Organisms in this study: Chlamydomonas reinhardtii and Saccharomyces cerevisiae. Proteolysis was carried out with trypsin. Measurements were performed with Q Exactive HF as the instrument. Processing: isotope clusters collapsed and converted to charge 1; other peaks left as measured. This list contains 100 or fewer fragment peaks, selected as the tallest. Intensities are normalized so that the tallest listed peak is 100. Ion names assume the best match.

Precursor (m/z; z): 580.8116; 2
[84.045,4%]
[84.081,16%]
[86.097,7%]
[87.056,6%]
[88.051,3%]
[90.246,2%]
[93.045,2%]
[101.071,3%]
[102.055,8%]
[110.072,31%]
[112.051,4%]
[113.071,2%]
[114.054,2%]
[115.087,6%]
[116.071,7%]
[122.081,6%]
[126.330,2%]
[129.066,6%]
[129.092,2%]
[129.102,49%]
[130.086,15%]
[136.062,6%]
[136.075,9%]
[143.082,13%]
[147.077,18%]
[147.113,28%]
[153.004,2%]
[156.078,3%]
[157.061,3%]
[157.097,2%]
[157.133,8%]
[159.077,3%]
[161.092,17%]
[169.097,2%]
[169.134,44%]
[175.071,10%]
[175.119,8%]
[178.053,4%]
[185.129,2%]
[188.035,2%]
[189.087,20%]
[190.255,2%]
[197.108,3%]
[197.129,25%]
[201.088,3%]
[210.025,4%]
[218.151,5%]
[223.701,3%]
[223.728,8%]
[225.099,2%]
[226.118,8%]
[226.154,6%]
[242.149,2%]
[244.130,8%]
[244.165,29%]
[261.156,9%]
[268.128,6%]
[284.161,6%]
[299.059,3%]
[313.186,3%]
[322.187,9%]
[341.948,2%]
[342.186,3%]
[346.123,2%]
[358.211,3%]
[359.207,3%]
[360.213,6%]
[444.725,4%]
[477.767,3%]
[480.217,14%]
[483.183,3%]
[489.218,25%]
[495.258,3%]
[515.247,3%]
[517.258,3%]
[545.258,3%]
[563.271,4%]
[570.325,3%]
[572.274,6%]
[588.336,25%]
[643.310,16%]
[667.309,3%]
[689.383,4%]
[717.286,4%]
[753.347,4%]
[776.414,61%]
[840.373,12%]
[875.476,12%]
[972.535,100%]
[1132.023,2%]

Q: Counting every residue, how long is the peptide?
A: 11 residues.

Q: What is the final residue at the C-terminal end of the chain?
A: Residue: lysine (K).

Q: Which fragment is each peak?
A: 147.11: y1, 588.34: y5, 689.38: y6, 776.41: y7, 875.48: y8, 972.54: y9, 189.09: b2, 129.10: y1-H2O, 130.09: y1-NH3, 570.33: y5-H2O, 477.77: y9-H2O(2+), 268.13: b3-H2O, 161.09: a2, 284.16: int(PVS), 313.19: int(PSK), 84.05: immonium E-H2O, 84.08: immonium K-NH3, 102.06: immonium E

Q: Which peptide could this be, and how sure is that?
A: STPVSTPSKEK (99%)

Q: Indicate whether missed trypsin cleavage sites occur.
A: Yes; the enzyme missed 1, after K9.